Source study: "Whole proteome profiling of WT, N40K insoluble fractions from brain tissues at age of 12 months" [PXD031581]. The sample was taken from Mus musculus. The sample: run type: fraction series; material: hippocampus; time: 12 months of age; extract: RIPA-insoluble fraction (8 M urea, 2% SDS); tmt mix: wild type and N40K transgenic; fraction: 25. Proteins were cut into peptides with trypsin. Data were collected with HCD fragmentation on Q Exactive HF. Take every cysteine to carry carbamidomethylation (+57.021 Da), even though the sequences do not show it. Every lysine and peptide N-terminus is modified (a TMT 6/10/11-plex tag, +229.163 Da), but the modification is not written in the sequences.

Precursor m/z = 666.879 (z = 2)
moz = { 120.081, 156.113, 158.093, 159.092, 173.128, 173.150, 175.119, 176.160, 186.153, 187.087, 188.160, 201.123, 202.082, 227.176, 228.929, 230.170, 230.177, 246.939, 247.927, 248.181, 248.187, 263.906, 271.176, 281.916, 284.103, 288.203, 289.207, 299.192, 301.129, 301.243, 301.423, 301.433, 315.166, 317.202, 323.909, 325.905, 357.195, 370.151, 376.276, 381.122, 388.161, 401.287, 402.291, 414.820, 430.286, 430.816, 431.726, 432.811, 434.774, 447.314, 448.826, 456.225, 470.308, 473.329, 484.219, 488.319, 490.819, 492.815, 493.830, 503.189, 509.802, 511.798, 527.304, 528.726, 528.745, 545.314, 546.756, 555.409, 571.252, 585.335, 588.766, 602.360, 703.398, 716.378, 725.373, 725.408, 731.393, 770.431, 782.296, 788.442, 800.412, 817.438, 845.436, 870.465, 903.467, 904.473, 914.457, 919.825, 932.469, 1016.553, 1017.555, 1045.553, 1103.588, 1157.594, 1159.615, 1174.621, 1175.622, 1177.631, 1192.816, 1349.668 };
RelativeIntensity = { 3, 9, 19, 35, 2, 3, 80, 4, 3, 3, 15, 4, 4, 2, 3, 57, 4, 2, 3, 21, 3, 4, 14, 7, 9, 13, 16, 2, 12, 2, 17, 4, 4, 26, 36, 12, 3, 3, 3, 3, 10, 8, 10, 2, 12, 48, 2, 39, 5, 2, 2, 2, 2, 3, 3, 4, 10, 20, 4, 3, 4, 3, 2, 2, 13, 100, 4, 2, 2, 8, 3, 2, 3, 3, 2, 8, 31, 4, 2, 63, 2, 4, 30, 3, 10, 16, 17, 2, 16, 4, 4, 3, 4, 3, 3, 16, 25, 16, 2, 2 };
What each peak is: 175.119 [y1 +R] | 288.203 [y2 +L] | 401.287 [y3 +L] | 488.319 [y4 +S] | 602.360 [y5 +N] | 788.442 [y6 +W] | 903.467 [y7 +D] | 1016.553 [y8 +L] | 317.202 [b1 +S] | 430.286 [b2 +L] | 545.314 [b3 +D] | 731.393 [b4 +W] | 845.436 [b5 +N] | 932.469 [b6 +S] | 1045.553 [b7 +L] | 158.093 [y1-NH3] | 271.176 [y2-NH3] | 470.308 [y4-H2O] | 585.335 [y5-NH3] | 770.431 [y6-H2O] | 527.304 [b3-H2O] | 914.457 [b6-H2O] | 289.207 [a1] | 402.291 [a2] | 703.398 [a4] | 817.438 [a5] | 904.473 [a6] | 1017.555 [a7] | 173.128 [int. SL-CO] | 201.123 [int. SL] | 202.082 [int. NS] | 227.176 [int. LL] | 301.129 [int. WN] | 315.166 [int. NSL] | 370.151 [int. WNS-H2O] | 388.161 [int. WNS] | 503.189 [int. DWNS] | 159.092 [imm(W)] | 230.170 [tag ion]
Plausible peptides:
* SLDWNSLLR, probability 99%
Formula: C57[13C]4H98N15[15N]O17 | Explained intensity: 59%